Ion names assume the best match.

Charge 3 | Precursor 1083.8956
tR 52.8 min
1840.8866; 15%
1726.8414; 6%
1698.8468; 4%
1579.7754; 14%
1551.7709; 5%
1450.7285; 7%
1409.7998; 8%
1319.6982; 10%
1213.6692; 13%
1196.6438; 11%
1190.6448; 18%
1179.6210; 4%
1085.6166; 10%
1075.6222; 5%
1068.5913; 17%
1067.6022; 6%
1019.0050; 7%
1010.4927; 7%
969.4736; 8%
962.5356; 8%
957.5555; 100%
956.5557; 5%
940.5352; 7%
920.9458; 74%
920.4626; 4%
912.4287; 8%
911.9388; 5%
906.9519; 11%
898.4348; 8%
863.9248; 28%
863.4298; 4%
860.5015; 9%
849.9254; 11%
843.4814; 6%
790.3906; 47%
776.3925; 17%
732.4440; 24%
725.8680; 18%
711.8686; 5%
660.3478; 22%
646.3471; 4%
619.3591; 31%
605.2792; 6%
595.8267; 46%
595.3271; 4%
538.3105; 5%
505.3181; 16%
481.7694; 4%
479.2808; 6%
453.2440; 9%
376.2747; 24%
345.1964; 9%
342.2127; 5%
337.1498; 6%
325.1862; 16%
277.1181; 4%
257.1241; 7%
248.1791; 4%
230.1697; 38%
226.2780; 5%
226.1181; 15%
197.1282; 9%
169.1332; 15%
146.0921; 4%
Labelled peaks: 376.2747 -> y1 +K[TMT6plex]; 505.3181 -> y2 +E; 619.3591 -> y3 +N; 732.4440 -> y4 +L; 860.5015 -> y5 +Q; 957.5555 -> y6 +P; 479.2808 -> y6^2+; 1085.6166 -> y7 +Q; 1213.6692 -> y8 +Q; 1409.7998 -> y10 +PV; 345.1964 -> b1 +[TMT6plex]-D; 605.2792 -> b3 +ME; 962.5356 -> b4 +K[TMT6plex]; 481.7694 -> b4^2+; 1075.6222 -> b5 +L; 538.3105 -> b5^2+; 1190.6448 -> b6 +D; 595.8267 -> b6^2+; 1319.6982 -> b7 +E; 660.3478 -> b7^2+; 1450.7285 -> b8 +M; 725.8680 -> b8^2+; 1579.7754 -> b9 +E; 790.3906 -> b9^2+; 1726.8414 -> b10 +F; 863.9248 -> b10^2+; 1840.8866 -> b11 +N; 920.9458 -> b11^2+; 969.4736 -> b12^2+ +P; 1019.0050 -> b13^2+ +V; 843.4814 -> y5-17; 940.5352 -> y6-17; 1067.6022 -> y7-18; 1068.5913 -> y7-17; 1196.6438 -> y8-17; 911.9388 -> b11-18^2+; 912.4287 -> b11-17^2+; 1010.4927 -> b13-17^2+; 1551.7709 -> a9; 1698.8468 -> a10; 169.1332 -> internal PV-28; 197.1282 -> internal PV; 226.1181 -> internal QP; 257.1241 -> internal QQ; 277.1181 -> internal EF; 325.1862 -> internal PVQ; 453.2440 -> internal PVQQ; 230.1697 -> tag ion
Leading candidate: [TMT6plex]-DMEK[TMT6plex]LDEMEFNPVQQPQLNEK[TMT6plex], very high
Modifications: a TMT 6/10/11-plex tag on the N-terminus, a TMT 6/10/11-plex tag on K4 and a TMT 6/10/11-plex tag on K21 | Formula: C133[13C]12H232N31[15N]3O45S2 | Calculated mass: 3248.6666 Da | Mass error: -0.5 ppm | Matched intensity: 89% | Bond coverage: 19 of 20 | From protein: WW domain-binding protein 11 (WBP11, Q9Y2W2) | Location: 56-76 | Protein's organism: Homo sapiens | Measured neutral mass: 3248.665 Da | Order not shown by the fragments: M2-E3

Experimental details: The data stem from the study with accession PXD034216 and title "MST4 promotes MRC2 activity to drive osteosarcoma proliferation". The sample under study is from Homo sapiens. Digestion: trypsin. How were the spectra acquired? On Orbitrap Fusion, using HCD.